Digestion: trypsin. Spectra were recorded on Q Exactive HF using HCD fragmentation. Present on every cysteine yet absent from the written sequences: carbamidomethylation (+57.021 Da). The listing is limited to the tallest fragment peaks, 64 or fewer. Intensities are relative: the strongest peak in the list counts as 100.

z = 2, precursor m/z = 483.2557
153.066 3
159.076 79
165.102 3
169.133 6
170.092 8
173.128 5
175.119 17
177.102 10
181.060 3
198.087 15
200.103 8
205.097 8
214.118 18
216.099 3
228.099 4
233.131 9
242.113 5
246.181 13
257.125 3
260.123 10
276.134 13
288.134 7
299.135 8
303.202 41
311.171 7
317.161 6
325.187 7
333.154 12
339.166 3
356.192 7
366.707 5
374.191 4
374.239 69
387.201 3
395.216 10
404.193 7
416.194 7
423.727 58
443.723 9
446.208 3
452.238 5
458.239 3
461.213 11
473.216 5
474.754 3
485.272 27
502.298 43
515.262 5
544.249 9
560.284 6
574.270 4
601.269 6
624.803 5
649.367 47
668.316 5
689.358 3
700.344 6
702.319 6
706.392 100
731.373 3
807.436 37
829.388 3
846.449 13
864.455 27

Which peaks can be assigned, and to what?
246.18  y2+
303.20  y3+
374.24  y4+
502.30  y5+
649.37  y6+
325.19  y6++
706.39  y7+
807.44  y8+
864.46  y9+
159.08  b2+
260.12  b3+
485.27  y5-NH3+
689.36  y7-NH3+
395.22  y8-H2O++
846.45  y9-H2O+
423.73  y9-H2O++
242.11  b3-H2O+
299.14  b4-H2O+
446.21  b5-H2O+
702.32  b8-H2O+
177.10  internal GF-CO
198.09  internal GTG-H2O
200.10  internal QA
205.10  internal GF
216.10  internal GTG
257.13  internal QAG
276.13  internal FQ
333.15  internal GFQ
356.19  internal QAGV
404.19  internal GFQA

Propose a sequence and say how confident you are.
TGTGFQAGVK
How sure: firm, 99%
Could also be: none in contention

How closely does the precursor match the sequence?
The theoretical m/z is 483.2562, which gives an error of -1.0 ppm.

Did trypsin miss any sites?
No, none.